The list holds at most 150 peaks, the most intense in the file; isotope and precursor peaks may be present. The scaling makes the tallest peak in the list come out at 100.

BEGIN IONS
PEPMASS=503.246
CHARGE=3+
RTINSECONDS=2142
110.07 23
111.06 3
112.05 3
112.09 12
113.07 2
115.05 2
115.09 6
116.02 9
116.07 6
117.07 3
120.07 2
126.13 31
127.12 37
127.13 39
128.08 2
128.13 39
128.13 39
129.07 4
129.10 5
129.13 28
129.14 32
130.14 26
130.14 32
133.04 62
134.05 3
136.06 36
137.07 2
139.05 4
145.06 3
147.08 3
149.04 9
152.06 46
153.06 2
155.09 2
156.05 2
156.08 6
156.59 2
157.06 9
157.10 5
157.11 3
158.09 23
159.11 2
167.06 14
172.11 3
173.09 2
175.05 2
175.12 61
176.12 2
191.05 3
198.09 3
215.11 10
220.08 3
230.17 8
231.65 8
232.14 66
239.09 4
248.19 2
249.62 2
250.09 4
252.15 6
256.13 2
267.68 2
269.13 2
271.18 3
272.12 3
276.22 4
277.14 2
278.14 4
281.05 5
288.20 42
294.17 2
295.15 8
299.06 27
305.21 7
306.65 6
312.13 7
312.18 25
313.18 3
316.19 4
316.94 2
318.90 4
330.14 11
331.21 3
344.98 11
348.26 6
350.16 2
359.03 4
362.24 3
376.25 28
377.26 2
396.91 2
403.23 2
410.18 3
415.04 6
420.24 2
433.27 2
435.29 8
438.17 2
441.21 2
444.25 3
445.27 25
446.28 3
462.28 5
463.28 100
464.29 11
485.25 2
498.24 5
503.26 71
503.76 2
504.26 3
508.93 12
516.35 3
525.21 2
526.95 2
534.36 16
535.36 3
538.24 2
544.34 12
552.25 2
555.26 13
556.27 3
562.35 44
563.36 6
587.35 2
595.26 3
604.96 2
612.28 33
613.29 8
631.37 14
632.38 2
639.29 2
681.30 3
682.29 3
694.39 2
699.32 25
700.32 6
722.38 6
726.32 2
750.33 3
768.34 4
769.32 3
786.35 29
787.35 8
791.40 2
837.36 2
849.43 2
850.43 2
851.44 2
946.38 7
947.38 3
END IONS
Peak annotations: [(463.28, "b2"), (133.04, "immonium C(cam)"), (175.12, "y1"), (562.35, "b3"), (127.13, "reporter"), (128.13, "reporter"), (128.13, "reporter"), (127.12, "reporter"), (612.28, "y6"), (130.14, "reporter"), (129.14, "reporter"), (126.13, "reporter"), (786.35, "y8"), (129.13, "reporter"), (376.25, "b1"), (130.14, "reporter"), (699.32, "y7"), (312.18, "y2"), (445.27, "b2-H2O"), (158.09, "y1-NH3"), (110.07, "immonium H"), (534.36, "a3"), (555.26, "y5"), (112.09, "immonium R-NH3"), (544.34, "b3-H2O"), (464.29, "b2 M+1"), (613.29, "y6 M+1"), (787.35, "y8 M+1"), (435.29, "a2"), (295.15, "y2-NH3"), (946.38, "y9"), (305.21, "intact tag"), (306.65, "y6(2+)"), (700.32, "y7 M+1"), (563.36, "b3 M+1"), (348.26, "a1"), (722.38, "b4"), (498.24, "y4"), (278.14, "y5(2+)"), (768.34, "y8-H2O"), (595.26, "y6-NH3"), (682.29, "y7-NH3"), (947.38, "y9 M+1"), (535.36, "a3 M+1"), (446.28, "b2-H2O M+1"), (769.32, "y8-NH3"), (556.27, "y5 M+1"), (681.30, "y7-H2O"), (117.07, "SG-CO internal"), (145.06, "SG internal"), (134.05, "immonium C(cam) M+1"), (157.11, "y1-H2O"), (313.18, "y2 M+1"), (377.26, "b1 M+1"), (694.39, "a4"), (350.16, "y7(2+)"), (791.40, "b5-H2O"), (538.24, "y5-NH3"), (294.17, "y2-H2O"), (176.12, "y1 M+1"), (156.59, "y2(2+)"), (249.62, "y4(2+)"), (115.05, "GG internal")]
ID: (+304.21)-ASVC(+57.02)SSGGGEHR
Estimated confidence: 99%
Calculated mass: 1506.7170 Da | Bonds covered: 10 of 11 | Observed mass: 1506.716 Da | Order not fixed by the main ion series: G9-E10

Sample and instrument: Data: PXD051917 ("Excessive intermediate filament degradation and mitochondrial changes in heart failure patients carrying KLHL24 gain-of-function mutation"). Sample source (organism): Homo sapiens. Digest: trypsin. Mass spectrometer Orbitrap Exploris 480, fragmentation HCD.